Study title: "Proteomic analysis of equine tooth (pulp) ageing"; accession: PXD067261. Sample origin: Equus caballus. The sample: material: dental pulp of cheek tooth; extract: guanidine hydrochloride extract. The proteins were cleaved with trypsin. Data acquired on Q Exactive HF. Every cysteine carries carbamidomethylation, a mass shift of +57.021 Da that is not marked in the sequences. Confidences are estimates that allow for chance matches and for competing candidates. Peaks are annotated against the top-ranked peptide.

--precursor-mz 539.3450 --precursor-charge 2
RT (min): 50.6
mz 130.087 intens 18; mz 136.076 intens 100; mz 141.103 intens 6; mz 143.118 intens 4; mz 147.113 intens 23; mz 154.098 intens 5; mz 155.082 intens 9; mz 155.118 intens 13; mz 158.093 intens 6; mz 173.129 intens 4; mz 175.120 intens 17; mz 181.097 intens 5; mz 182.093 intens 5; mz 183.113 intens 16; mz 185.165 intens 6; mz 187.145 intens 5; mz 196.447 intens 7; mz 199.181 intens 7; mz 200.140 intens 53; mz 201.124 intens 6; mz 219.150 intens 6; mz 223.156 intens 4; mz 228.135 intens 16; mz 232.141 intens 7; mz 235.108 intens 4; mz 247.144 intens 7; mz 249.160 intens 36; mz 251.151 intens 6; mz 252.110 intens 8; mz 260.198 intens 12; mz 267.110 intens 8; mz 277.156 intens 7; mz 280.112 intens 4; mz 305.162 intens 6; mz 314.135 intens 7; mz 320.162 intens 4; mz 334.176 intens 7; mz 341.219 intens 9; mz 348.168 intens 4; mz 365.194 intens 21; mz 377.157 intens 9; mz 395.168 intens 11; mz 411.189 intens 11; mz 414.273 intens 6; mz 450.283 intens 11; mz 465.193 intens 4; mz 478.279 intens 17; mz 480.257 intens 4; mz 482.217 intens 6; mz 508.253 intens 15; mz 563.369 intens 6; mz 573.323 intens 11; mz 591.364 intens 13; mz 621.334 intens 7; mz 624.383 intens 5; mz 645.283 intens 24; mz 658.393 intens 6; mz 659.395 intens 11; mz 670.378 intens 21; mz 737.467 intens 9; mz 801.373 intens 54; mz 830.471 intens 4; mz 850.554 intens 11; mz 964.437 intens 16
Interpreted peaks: 147.113 = y(1) +K | 260.198 = y(2) +I | 624.383 = y(5) +NHI | 737.467 = y(6) +L | 850.554 = y(7) +L | 228.135 = b(2) +NL | 341.219 = b(3) +L | 130.087 = y(1)-17 | 200.140 = a(2)
Match: NLLLNHIIK, probability 0.99
Modifications: none
Theoretical neutral mass: 1076.6706 Da
Explained intensity: 20%
Source protein: Transforming growth factor-beta-induced protein ig-h3 (TGFBI, F6UMQ4)
Measured neutral mass: 1076.675 Da
Likely interfering peptide: LYGVYCFR [z=2] - 175.120 = y(1) | 277.156 = b(2) | 334.176 = b(3) | 482.217 = y(3) | 645.283 = y(4) | 801.373 = y(6) | 964.437 = y(7)